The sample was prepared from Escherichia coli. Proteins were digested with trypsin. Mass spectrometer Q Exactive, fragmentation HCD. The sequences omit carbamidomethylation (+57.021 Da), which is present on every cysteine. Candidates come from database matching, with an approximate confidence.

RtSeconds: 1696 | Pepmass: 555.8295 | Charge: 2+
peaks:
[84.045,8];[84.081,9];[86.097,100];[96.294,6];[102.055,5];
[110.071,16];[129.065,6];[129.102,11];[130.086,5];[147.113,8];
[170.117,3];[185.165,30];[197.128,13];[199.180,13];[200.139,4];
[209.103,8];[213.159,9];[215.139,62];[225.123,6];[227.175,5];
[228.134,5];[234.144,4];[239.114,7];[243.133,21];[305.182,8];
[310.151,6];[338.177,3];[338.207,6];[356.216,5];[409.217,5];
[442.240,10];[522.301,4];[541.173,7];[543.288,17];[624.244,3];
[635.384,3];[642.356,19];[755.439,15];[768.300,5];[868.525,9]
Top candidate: EILLVTHASK (confident)
Mods: none
Molecular formula: C50H87N13O15
Cleavages seen: 8 of 9
Protein: UTP--glucose-1-phosphate uridylyltransferase (galF, P0AAB7)
Residues: 51-60
Taxon: Escherichia coli
Measured neutral mass: 1109.644 Da
Assigned peaks:
84.045	imm. E-H2O
84.081	imm. K-NH3
86.097	imm. L/I
102.055	a1
110.071	imm. H
129.102	y1-H2O
130.086	y1-NH3
147.113	y1
185.165	internal LV-CO
199.180	internal IL-CO
209.103	internal HA
213.159	internal LV
215.139	a2
225.123	b2-H2O
227.175	internal IL
234.144	y2
239.114	internal TH
243.133	b2
305.182	y3
310.151	internal THA
338.207	b3-H2O
356.216	b3
409.217	internal VTHA
442.240	y4
543.288	y5
642.356	y6
755.439	y7
868.525	y8